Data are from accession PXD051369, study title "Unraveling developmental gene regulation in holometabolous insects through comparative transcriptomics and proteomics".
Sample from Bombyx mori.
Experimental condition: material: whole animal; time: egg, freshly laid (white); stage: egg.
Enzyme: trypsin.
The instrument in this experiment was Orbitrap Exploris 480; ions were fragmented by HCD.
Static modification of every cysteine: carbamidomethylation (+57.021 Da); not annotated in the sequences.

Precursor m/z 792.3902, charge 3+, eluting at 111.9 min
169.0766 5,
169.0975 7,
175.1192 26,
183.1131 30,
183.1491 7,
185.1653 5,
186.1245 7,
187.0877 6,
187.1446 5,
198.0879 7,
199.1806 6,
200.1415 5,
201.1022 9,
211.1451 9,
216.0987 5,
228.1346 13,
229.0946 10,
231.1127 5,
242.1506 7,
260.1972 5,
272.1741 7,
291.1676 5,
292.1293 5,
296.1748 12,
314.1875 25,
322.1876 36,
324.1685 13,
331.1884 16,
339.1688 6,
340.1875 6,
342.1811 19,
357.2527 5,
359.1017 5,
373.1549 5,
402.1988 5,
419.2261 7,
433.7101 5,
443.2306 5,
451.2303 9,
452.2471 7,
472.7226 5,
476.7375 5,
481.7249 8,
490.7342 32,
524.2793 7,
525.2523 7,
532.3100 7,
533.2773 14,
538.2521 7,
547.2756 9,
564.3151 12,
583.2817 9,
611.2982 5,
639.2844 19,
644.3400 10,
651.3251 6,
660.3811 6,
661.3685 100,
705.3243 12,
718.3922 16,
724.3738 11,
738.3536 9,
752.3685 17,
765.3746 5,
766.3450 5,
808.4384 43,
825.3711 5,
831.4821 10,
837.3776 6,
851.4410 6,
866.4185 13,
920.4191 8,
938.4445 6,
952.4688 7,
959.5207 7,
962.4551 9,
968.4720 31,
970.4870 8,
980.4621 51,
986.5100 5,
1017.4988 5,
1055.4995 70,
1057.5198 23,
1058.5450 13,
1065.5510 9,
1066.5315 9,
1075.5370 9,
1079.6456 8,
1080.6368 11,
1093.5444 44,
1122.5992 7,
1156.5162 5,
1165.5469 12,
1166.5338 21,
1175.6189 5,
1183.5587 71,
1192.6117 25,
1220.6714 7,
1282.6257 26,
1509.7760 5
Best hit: (ac)-LWTTGHQNIVQSCFPLEFR (confidence 80%)
Identified fragments:
y1+ 175.1192
internal-PL-CO 183.1491
internal-QS-H2O 198.0879
internal-NI-CO 200.1415
internal-PL 211.1451
internal-QS 216.0987
internal-NI 228.1346
a2+ 314.1875
y2+ 322.1876
b2-H2O+ 324.1685
y5++ 331.1884
internal-PLE 340.1875
b2+ 342.1811
b7++ 433.7101
b3+ 443.2306
y3+ 451.2303
b8-H2O++ 481.7249
b8++ 490.7342
b9++ 547.2756
y4+ 564.3151
y5-NH3+ 644.3400
y5+ 661.3685
b6+ 738.3536
y6+ 808.4384
b7+ 866.4185
a8+ 952.4688
b8-H2O+ 962.4551
y7+ 968.4720
b8+ 980.4621
y17++ 1017.4988
y8+ 1055.4995
a9+ 1065.5510
b9-H2O+ 1075.5370
b9+ 1093.5444
y9-H2O+ 1165.5469
y9-NH3+ 1166.5338
y9+ 1183.5587
b10+ 1192.6117
y10+ 1282.6257